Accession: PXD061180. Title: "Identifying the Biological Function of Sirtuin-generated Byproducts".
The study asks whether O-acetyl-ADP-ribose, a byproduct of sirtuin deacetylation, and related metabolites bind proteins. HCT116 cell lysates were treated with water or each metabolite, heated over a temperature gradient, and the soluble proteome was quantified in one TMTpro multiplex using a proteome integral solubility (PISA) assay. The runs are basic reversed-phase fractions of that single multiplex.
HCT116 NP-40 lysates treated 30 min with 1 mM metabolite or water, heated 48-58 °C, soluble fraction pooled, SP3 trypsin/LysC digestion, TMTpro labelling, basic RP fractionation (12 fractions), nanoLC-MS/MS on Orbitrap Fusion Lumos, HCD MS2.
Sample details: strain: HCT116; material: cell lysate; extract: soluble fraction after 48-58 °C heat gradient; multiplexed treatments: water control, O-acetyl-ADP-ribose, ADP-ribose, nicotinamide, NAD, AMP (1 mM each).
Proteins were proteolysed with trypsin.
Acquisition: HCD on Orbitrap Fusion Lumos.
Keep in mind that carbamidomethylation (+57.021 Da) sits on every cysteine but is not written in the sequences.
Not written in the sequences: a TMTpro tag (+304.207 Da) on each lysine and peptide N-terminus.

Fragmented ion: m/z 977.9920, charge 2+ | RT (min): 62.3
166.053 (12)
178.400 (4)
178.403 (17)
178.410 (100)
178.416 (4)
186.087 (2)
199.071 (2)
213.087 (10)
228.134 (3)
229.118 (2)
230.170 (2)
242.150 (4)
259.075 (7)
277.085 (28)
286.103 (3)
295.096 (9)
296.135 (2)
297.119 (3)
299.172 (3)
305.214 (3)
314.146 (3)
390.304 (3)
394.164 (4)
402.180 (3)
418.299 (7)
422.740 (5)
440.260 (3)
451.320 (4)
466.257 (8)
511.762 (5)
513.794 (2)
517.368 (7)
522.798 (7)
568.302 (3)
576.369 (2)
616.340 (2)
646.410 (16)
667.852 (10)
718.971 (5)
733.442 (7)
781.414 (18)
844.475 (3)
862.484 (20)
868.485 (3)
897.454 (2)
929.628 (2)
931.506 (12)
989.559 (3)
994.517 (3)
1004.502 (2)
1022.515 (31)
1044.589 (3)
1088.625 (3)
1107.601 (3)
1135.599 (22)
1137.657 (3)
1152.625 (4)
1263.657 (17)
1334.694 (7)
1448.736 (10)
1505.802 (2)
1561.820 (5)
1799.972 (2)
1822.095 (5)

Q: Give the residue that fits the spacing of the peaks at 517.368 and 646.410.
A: They sit 129.042 apart, and that matches glutamate (E) (residue mass 129.043).

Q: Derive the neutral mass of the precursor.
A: Take the m/z, subtract 1.00728, multiply what remains by 2, and you get 1953.969 Da.

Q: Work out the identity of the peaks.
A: 166.053 y1 +M(+15.99), 295.096 y2 +E, 394.164 y3 +V, 418.299 b1 +L, 517.368 b2 +V, 646.410 b3 +E, 733.442 b4 +S, 862.484 b5 +E, 1022.515 b6 +C, 1135.599 b7 +L, 1263.657 b8 +Q, 1334.694 b9 +A, 1448.736 b10 +N, 1561.820 b11 +L, 277.085 y2-H2O, 844.475 b5-H2O, 1004.502 b6-H2O, 390.304 a1, 994.517 a6, 1107.601 a7, 186.087 int(AN), 228.134 int(NL), 229.118 int(VE), 242.150 int(LQ), 299.172 int(ANL), 314.146 int(QAN), 402.180 int(CLQ), 305.214 cleaved tag

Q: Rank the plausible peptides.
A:
1) LVESECLQANLVEM(+15.99): 99%

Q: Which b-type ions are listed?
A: b1, b2, b3, b4, b5, b6, b7, b8, b9, b10 and b11.

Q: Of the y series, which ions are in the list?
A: y1, y2 and y3.